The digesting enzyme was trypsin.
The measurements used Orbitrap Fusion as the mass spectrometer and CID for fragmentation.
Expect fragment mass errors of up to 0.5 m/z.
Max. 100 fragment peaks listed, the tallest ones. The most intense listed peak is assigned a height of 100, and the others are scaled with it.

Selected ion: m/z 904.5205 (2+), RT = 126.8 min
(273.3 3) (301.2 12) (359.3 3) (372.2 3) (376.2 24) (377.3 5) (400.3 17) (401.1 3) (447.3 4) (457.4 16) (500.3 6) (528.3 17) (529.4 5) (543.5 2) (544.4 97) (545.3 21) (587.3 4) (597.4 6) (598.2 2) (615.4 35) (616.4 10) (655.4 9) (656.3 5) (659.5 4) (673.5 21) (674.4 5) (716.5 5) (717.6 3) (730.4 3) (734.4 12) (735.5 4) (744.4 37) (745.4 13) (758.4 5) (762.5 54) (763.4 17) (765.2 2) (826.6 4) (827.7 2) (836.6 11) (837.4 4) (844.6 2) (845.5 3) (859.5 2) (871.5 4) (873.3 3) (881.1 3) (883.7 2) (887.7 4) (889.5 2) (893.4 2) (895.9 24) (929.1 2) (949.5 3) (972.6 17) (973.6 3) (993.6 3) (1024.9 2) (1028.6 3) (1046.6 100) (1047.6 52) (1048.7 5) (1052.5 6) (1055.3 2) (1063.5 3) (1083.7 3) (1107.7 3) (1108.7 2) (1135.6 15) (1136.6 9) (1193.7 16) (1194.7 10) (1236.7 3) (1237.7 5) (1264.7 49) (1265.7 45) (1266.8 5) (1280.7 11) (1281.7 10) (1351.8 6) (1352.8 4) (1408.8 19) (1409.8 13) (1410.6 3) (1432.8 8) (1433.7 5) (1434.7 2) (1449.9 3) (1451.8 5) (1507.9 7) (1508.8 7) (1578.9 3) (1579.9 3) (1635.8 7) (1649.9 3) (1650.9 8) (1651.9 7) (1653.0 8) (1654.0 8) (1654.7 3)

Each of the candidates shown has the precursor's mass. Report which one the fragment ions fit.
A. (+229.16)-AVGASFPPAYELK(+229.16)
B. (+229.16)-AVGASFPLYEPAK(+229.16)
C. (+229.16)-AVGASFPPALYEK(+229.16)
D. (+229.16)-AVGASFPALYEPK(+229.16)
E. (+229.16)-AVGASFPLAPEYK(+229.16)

B

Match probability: 99%
Explained peaks: 273.3 (a1), 301.2 (b1), 359.3 (y1-NH3), 372.2 (a2), 376.2 (y1), 377.3 (y1 isotope), 400.3 (b2), 401.1 (b2 isotope), 447.3 (y2), 457.4 (b3), 500.3 (a4), 528.3 (b4), 529.4 (b4 isotope), 544.4 (y3), 545.3 (y3 isotope), 587.3 (a5), 615.4 (b5), 616.4 (b5 isotope), 655.4 (y4-H2O), 673.5 (y4), 674.4 (y4 isotope), 734.4 (a6), 744.4 (b6-H2O), 745.4 (b6-H2O isotope), 762.5 (b6), 763.4 (b6 isotope), 836.6 (y5), 837.4 (y5 isotope), 859.5 (b7), 895.9 (p-H2O 2+), 949.5 (y6), 972.6 (b8), 973.6 (b8 isotope), 1028.6 (y7-H2O), 1046.6 (y7), 1047.6 (y7 isotope), 1107.7 (a9), 1135.6 (b9), 1136.6 (b9 isotope), 1193.7 (y8), 1194.7 (y8 isotope), 1236.7 (a10), 1264.7 (b10), 1265.7 (b10 isotope), 1280.7 (y9), 1281.7 (y9 isotope), 1351.8 (y10), 1352.8 (y10 isotope), 1408.8 (y11), 1409.8 (y11 isotope), 1432.8 (b12), 1433.7 (b12 isotope), 1507.9 (y12), 1508.8 (y12 isotope)